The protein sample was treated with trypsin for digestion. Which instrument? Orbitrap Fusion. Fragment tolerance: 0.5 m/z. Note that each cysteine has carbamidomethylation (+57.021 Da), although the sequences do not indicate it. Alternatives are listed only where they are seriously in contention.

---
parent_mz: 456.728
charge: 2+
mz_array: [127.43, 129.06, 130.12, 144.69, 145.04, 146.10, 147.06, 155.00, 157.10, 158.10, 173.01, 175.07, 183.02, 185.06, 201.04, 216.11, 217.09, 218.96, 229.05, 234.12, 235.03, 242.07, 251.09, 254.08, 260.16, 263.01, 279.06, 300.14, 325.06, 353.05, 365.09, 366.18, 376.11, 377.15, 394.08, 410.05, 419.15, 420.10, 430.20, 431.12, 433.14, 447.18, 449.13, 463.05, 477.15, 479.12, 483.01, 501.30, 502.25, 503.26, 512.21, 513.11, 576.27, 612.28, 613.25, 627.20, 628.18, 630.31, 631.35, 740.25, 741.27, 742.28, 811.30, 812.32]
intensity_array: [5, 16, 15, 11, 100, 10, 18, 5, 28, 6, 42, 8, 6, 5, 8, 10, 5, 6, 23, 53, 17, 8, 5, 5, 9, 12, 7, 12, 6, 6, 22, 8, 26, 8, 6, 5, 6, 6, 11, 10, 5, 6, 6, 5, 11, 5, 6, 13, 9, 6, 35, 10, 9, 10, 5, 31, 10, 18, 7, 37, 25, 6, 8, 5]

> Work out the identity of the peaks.
- y1+, 147.06
- y2+, 234.12
- y3+, 365.09
- y4+, 512.21
- y5+, 627.20
- y6+, 740.25
- y7+, 811.30
- b2+, 173.01
- y1-H2O+, 129.06
- y2-H2O+, 216.11
- b2-H2O+, 155.00
- a2+, 145.04
- y3+ M+1, 366.18
- y4+ M+1, 513.11
- y5+ M+1, 628.18
- y7+ M+1, 812.32

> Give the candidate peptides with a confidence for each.
TALDFMSK (confidence 99%)

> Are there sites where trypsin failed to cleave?
It has none.

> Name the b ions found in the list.
b2.